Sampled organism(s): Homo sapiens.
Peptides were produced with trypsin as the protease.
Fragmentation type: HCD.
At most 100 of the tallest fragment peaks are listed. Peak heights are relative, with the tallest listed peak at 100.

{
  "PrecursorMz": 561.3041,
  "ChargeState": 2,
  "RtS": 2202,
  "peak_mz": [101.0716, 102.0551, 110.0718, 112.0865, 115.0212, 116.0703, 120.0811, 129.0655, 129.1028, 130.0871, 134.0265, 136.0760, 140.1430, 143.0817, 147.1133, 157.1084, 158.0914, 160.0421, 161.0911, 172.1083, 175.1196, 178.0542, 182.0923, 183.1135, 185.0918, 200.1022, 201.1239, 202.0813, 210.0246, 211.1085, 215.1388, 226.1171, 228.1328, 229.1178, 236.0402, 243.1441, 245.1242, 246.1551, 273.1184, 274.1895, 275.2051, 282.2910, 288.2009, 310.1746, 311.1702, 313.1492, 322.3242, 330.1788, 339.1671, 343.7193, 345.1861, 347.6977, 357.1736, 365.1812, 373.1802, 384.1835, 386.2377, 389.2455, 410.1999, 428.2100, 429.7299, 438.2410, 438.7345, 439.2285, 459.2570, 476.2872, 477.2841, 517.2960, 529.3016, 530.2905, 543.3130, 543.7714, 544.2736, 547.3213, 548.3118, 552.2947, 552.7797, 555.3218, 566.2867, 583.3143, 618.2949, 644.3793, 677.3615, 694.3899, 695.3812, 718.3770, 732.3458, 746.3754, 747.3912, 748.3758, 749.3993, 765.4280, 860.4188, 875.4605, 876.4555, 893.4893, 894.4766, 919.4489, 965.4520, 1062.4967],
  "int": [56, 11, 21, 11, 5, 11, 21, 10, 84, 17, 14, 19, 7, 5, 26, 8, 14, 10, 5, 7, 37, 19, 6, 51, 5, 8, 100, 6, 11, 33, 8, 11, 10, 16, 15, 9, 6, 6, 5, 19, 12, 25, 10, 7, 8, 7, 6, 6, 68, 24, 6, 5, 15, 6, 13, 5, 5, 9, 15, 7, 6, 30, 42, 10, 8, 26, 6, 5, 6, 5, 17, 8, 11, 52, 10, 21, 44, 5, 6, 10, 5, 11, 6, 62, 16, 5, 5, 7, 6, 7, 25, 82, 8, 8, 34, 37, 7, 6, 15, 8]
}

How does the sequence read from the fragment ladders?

The precursor sits at m/z 561.3041 with charge 2+, so the neutral mass is 1120.594 Da.

y series, reading in from the C-terminus, initial value water plus a proton (19.018):
y1 147.1133: +128.0955 = K
y2 275.2051: +128.0918 = K
y3 389.2455: +114.0404 = N
y4 476.2872: +87.0417 = S
y5 547.3213: +71.0341 = A
y6 694.3899: +147.0686 = F
y7 765.4280: +71.0381 = A
y8 893.4893: +128.0613 = Q
Final y -> MH+: 228.11 = a gap that fits D + L/I, or E + V, or M + P (order open)

b ladder as read from the N-terminus, with a proton (1.007) as the base:
b2 229.1178: +228.1105 = a gap that fits D + L/I, or E + V, or M + P (order open)
b3 357.1736: +128.0558 = Q
b4 428.2100: +71.0364 = A

These singly charged ions give only part of the sequence: [gap 228.1105]QAFASNKK.

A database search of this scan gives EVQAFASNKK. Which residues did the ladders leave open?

EV accounts for the 228.1105 gap (calc. 228.111).
The whole peptide comes to 1120.588 Da, against 1120.594 measured.

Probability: 0.90
Annotated peaks:
147.1133,y1 +K
275.2051,y2 +K
389.2455,y3 +N
476.2872,y4 +S
547.3213,y5 +A
694.3899,y6 +F
347.6977,y6(2+)
765.4280,y7 +A
893.4893,y8 +Q
229.1178,b2 +EV
357.1736,b3 +Q
428.2100,b4 +A
129.1028,y1-H2O
130.0871,y1-NH3
459.2570,y4-NH3
529.3016,y5-H2O
530.2905,y5-NH3
677.3615,y6-NH3
875.4605,y8-H2O
876.4555,y8-NH3
438.2410,y8-H2O(2+)
438.7345,y8-NH3(2+)
211.1085,b2-H2O
339.1671,b3-H2O
410.1999,b4-H2O
102.0551,a1
201.1239,a2
552.2947,p-H2O(2+)
552.7797,p-NH3(2+)
172.1083,internal QA-CO
200.1022,internal QA
202.0813,internal SN
228.1328,internal VQ
243.1441,internal NK
273.1184,internal ASN
330.1788,internal SNK
101.0716,immonium Q
120.0811,immonium F